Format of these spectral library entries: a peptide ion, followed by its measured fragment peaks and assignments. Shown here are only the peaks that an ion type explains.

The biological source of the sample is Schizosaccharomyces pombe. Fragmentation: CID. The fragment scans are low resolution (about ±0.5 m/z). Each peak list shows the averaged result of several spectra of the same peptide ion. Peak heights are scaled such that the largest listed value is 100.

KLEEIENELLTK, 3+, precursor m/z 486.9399
248.2|28 "y2"
359.3|41 "y6 2+"
361.3|37 "y3"
371.6|53 "b6 2+"
423.9|42 "y7 2+"
429.0|18 "b7 2+"
474.5|87 "y4"
480.4|39 "y8 2+"
493.5|15 "b8 2+"
500.3|34 "b4"
550.0|36 "b9 2+"
585.4|29 "y5-H2O or a5"
595.4|14 "b5-H2O"
603.4|29 "y5"
606.6|45 "b10 2+"
613.4|73 "b5"
614.4|20 "b5 13C"
656.9|45 "b11 2+"
717.5|100 "y6"
718.4|26 "y6 13C"
742.4|31 "b6"
846.6|20 "y7"
Confidence: 99%

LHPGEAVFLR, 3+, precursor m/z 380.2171
175.2|4 "y1"
218.3|15 "y3 2+"
267.9|21 "b5 2+ or y4 2+"
288.2|17 "y2"
303.3|19 "y5 2+ or b6 2+"
352.7|100 "b7 2+"
368.1|9 "y6 2+"
396.3|11 "y7 2+"
426.3|15 "b8 2+"
435.4|82 "y3"
436.3|12 "y3 13C"
534.4|14 "y4 or b5"
605.4|20 "y5 or b6"
704.4|8 "b7"
Confidence: 99%

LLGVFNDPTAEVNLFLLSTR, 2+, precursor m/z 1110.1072
363.3|4 "y3"
476.2|33 "y4"
589.3|23 "y5"
627.2|12 "b6-NH3"
736.5|27 "y6"
742.4|7 "b7-NH3"
759.3|27 "b7"
849.5|16 "y7"
963.5|37 "y8"
968.5|7 "y17 2+"
997.0|23 "y18 2+"
1062.7|21 "y9"
1262.6|8 "y11"
1263.4|5 "y11 13C"
1363.6|13 "y12"
1460.8|100 "y13"
1575.9|21 "y14"
1630.8|10 "b15"
1631.9|4 "b15 13C"
1690.0|14 "y15"
1837.1|6 "y16"
1838.1|5 "y16 13C"
1857.0|8 "b17"
1858.0|4 "b17 13C"
Confidence: 99%

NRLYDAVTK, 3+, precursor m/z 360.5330
136.2|21 "Y immonium"
147.2|13 "y1"
209.6|22 "y4 2+"
248.1|73 "y2"
267.3|21 "y5 2+"
271.2|24 "b2"
274.4|15 "b4 2+"
331.7|56 "b5 2+"
367.4|12 "b6 2+"
384.4|81 "b3"
385.3|24 "b3 13C"
405.5|21 "y7 2+"
408.0|41 "b7-H2O 2+"
417.0|38 "b7 2+"
418.3|80 "y4"
483.3|8 "y8 2+"
533.3|100 "y5"
534.2|21 "y5 13C"
547.4|27 "b4"
548.3|13 "b4 13C"
662.5|25 "b5"
696.5|9 "y6"
733.6|12 "b6"
Confidence: 99%